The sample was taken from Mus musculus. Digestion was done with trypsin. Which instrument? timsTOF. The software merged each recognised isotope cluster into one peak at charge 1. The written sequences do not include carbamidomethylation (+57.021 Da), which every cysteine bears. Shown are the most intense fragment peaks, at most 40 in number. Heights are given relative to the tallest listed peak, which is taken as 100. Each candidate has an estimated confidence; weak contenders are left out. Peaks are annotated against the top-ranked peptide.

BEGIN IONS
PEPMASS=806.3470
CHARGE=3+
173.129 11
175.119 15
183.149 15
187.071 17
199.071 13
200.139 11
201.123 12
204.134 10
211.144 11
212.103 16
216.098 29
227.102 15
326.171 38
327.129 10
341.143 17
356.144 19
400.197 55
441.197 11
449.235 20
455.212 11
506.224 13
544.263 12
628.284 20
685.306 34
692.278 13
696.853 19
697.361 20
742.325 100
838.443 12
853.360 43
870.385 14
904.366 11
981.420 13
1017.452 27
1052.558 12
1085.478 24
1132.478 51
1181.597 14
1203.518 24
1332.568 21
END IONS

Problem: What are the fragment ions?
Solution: 183.15 -> PL-CO internal | 187.07 -> GE internal | 211.14 -> PL internal | 212.10 -> NP internal | 216.10 -> SQ internal | 326.17 -> DPL internal | 400.20 -> y3 | 441.20 -> DPLD internal | 455.21 -> EDPL internal | 506.22 -> b4 | 628.28 -> y6 | 685.31 -> y7 | 742.33 -> y8 | 853.36 -> y9-NH3 | 870.39 -> y9 | 904.37 -> b8 | 981.42 -> y10-NH3 | 1017.45 -> b9 | 1085.48 -> y11 | 1132.48 -> b10 | 1203.52 -> b11 | 1332.57 -> b12

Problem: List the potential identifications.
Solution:
- KFDDGEDPLDAESQQGGGGNPFH | high

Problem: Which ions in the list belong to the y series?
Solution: y3, y6, y7, y8, y9 and y11.

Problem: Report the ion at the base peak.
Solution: The m/z 742.325 peak is y8, meaning the last 8 residues (GGGGNPFH), charge 1+.

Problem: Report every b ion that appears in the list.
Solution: b4, b8, b9, b10, b11 and b12.